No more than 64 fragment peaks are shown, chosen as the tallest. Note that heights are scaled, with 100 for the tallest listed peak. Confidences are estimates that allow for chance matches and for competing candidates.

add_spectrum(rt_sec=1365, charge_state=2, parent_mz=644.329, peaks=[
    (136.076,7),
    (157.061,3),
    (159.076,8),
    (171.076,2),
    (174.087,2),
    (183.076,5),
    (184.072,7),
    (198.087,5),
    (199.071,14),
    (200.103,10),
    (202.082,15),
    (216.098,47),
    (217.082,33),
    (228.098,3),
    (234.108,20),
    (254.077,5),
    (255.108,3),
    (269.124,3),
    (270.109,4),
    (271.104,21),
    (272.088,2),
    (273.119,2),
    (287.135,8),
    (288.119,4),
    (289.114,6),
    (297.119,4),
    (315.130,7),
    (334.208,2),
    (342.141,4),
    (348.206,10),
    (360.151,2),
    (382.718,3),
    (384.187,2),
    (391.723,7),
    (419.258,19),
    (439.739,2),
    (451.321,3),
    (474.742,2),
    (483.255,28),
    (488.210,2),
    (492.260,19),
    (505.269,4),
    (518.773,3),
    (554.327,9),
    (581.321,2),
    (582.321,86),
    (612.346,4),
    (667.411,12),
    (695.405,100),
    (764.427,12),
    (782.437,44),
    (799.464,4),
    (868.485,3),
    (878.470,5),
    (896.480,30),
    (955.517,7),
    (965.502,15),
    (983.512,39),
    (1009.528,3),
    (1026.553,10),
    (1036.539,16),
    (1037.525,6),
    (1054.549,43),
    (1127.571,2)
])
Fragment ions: 695.405 -> b3; 582.321 -> b2; 216.098 -> y2-H2O; 782.437 -> b4; 1054.549 -> b7; 983.512 -> b6; 217.082 -> y2-NH3; 896.480 -> b5; 271.104 -> int SNS-H2O; 234.108 -> y2; 419.258 -> b1; 1036.539 -> b7-H2O; 965.502 -> b6-H2O; 202.082 -> int SN; 764.427 -> b4-H2O; 667.411 -> a3; 200.103 -> int AQ; 1026.553 -> a7; 554.327 -> a2; 159.076 -> int SA; 287.135 -> y3-H2O; 136.076 -> immonium Y; 184.072 -> int SN-H2O; 955.517 -> a6; 289.114 -> int SNS; 1037.525 -> b7-NH3; 878.470 -> b5-H2O; 288.119 -> y3-NH3; 868.485 -> a5; 255.108 -> int NSA-H2O; 488.210 -> y5-H2O; 360.151 -> int SNSA; 174.087 -> int SN-CO; 273.119 -> int NSA
Sequence: [+304.2071]-NYISNSAQS
Match confidence: 99%
Formula: C48[13C]7H87N13[15N]2O20; Explained intensity: 80%; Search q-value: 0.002; Measured neutral mass: 1286.643 Da; Termini: one end was not made by the enzyme

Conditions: The sample was obtained from Mus musculus. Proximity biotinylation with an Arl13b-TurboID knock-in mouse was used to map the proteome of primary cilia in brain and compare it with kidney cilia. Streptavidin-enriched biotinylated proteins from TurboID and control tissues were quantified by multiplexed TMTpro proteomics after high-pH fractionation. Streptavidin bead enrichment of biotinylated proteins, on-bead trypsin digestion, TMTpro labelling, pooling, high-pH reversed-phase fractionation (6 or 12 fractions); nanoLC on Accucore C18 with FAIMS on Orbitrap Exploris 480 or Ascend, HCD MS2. Conditions of this sample: extract: streptavidin-enriched biotinylated proteins; fraction: fraction 3. Digestion: trypsin. The peptide ions were fragmented by HCD.